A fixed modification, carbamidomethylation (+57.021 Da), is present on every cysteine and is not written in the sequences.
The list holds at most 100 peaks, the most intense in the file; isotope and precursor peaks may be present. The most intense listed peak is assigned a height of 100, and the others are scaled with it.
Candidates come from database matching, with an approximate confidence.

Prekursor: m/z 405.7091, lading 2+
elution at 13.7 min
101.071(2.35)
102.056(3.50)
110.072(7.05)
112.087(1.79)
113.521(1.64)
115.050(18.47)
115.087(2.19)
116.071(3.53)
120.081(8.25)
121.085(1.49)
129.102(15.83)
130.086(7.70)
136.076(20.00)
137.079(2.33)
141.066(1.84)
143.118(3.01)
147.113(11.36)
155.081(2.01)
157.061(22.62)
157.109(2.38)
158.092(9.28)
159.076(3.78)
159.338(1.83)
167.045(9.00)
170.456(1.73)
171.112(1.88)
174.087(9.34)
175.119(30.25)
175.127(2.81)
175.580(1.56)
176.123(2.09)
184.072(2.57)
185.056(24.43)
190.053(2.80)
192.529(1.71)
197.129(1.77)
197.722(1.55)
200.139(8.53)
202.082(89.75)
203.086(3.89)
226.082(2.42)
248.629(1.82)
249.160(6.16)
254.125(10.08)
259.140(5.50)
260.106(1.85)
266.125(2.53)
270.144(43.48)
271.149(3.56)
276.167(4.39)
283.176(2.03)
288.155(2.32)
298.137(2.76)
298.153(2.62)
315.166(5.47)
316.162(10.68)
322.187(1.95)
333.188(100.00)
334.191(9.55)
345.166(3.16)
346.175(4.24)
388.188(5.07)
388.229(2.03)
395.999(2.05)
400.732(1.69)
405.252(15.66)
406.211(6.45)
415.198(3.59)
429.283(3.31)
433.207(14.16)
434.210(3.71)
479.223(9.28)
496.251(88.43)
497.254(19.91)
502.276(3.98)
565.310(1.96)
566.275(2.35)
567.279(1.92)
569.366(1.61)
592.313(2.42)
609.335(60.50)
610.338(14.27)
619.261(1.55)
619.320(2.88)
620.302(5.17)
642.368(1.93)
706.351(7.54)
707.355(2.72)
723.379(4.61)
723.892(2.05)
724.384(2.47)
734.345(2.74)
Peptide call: SNLYGTR
Certainty: secure, 99%
Also possible: -
PTMs: none
Formula: C34H55N11O12
Calculated monoisotopic mass: 809.4032 Da
Share of listed intensity explained: 64%
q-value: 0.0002
Measured neutral mass: 809.404 Da
Stretches of unproven order: none
Peaks accounted for:
  175.119 y1
  276.167 y2
  333.188 y3
  496.251 y4
  248.629 y4^2
  609.335 y5
  723.379 y6
  202.082 b2
  315.166 b3
  157.109 y1-18
  158.092 y1-17
  259.140 y2-17
  316.162 y3-17
  479.223 y4-17
  592.313 y5-17
  706.351 y6-17
  184.072 b2-18
  185.056 b2-17
  298.137 b3-17
  174.087 a2
  141.066 internal-GT-18
  159.076 internal-GT
  112.087 imm(R-17)
  136.076 imm(Y)
  137.079 imm(Y)+i
  176.123 y1+i
  203.086 b2+i
  334.191 y3+i
  497.254 y4+i
  610.338 y5+i
  707.355 y6-17+i
  724.384 y6+i

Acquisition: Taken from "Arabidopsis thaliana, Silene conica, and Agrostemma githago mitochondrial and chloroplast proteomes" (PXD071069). Conditions of this sample: organism: Arabidopsis thaliana; strain: Col-0; material: purified chloroplasts from rosette leaves; time: about 9 weeks after sowing; medium: potting mix, short day (10 h light); extract: PreOmics iST lysis, S-trap tryptic digest. Enzymatic digestion was performed using trypsin. The mass spectrometer used was Q Exactive HF, with HCD as the fragmentation method.